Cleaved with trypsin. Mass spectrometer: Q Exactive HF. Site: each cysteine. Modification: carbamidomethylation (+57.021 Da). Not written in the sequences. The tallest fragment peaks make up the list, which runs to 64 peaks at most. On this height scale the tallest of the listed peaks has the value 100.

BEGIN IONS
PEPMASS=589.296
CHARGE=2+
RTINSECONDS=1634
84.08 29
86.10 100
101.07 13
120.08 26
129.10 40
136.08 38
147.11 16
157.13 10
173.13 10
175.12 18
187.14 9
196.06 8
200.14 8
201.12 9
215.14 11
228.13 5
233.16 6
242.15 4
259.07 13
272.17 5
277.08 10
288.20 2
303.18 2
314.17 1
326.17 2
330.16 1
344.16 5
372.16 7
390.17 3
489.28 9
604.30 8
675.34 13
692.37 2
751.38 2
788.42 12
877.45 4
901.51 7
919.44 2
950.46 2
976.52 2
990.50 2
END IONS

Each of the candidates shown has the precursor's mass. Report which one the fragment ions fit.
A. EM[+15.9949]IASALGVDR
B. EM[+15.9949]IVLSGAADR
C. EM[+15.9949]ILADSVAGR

The peptide is EM[+15.9949]ILADSVAGR (C).

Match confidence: 0.99
Fragment matches: [(175.12, "y1"), (303.18, "y3"), (489.28, "y5"), (604.30, "y6"), (675.34, "y7"), (788.42, "y8"), (901.51, "y9"), (277.08, "b2"), (390.17, "b3"), (259.07, "b2-H2O"), (326.17, "b3-CH4SO"), (372.16, "b3-H2O"), (228.13, "internal VAG"), (86.10, "immonium L/I")]